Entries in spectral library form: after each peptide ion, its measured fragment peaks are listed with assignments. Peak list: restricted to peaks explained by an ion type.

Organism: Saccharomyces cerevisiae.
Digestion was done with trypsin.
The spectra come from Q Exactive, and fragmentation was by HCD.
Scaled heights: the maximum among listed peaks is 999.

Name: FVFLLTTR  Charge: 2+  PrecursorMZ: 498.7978
72.082 / 310 [imm V]
74.061 / 43 [imm T]
86.097 / 999 [imm L/I]
120.081 / 766 [imm F]
175.119 / 88 [y1]
219.150 / 726 [a2]
233.166 / 125 [internal FL-CO]
247.145 / 256 [b2]
261.161 / 58 [internal FL]
377.214 / 69 [y3]
394.214 / 79 [b3]
490.299 / 227 [y4]
603.384 / 212 [y5]
750.451 / 801 [y6]
849.520 / 45 [y7]
Confidence: 0.99

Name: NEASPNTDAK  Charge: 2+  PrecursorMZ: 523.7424
84.082 / 517 [imm K-NH3]
87.056 / 250 [a1]
88.040 / 367 [imm D]
102.055 / 264 [imm E]
129.103 / 969 [y1-H2O]
147.113 / 302 [y1]
216.098 / 812 [a2]
218.150 / 291 [y2]
226.082 / 274 [b2-H2O]
244.093 / 989 [b2]
298.103 / 144 [b3-NH3]
315.131 / 416 [b3]
428.176 / 157 [internal PNTD]
645.319 / 959 [y6]
732.356 / 711 [y7]
803.390 / 999 [y8]
Confidence: 0.99